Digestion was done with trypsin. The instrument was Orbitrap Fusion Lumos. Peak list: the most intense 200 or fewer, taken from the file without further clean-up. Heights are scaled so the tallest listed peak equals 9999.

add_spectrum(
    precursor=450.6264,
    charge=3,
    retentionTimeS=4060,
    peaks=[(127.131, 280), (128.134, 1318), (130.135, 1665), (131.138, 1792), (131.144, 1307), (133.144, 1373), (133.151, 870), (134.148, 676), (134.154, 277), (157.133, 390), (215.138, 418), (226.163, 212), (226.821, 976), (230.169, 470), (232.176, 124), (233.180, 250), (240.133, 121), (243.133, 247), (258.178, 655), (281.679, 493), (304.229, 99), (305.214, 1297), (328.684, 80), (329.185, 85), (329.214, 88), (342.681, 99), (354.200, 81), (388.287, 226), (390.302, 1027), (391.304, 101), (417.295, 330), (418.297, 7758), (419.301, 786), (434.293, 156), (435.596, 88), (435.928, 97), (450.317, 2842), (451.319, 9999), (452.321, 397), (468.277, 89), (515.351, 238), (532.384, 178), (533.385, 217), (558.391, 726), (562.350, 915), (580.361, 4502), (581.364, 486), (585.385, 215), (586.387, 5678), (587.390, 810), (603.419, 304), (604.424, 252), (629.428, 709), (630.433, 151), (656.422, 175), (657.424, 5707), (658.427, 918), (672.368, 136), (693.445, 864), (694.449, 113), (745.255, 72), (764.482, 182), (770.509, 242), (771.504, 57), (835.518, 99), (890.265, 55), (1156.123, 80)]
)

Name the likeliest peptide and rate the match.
{"(tmtpro)-LPAALEK(tmtpro)": 0.95}

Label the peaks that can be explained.
* 226.163 = y1++
* 580.361 = y2+
* 693.445 = y3+
* 764.482 = y4+
* 835.518 = y5+
* 418.297 = b1+
* 515.351 = b2+
* 586.387 = b3+
* 657.424 = b4+
* 770.509 = b5+
* 434.293 = y1-NH3+
* 562.350 = y2-H2O+
* 281.679 = y2-H2O++
* 390.302 = a1+
* 558.391 = a3+
* 629.428 = a4+
* 215.138 = internal LE-CO
* 240.133 = internal PAA
* 243.133 = internal LE
* 305.214 = tag ion
* 127.131 = reporter ion
* 128.134 = reporter ion
* 130.135 = reporter ion
* 131.138 = reporter ion
* 131.144 = reporter ion
* 133.144 = reporter ion
* 133.151 = reporter ion
* 134.148 = reporter ion
* 134.154 = reporter ion
* 391.304 = a1+ iso1
* 419.301 = b1+ iso1
* 581.364 = y2+ iso1
* 587.390 = b3+ iso1
* 630.433 = a4+ iso1
* 658.427 = b4+ iso1
* 694.449 = y3+ iso1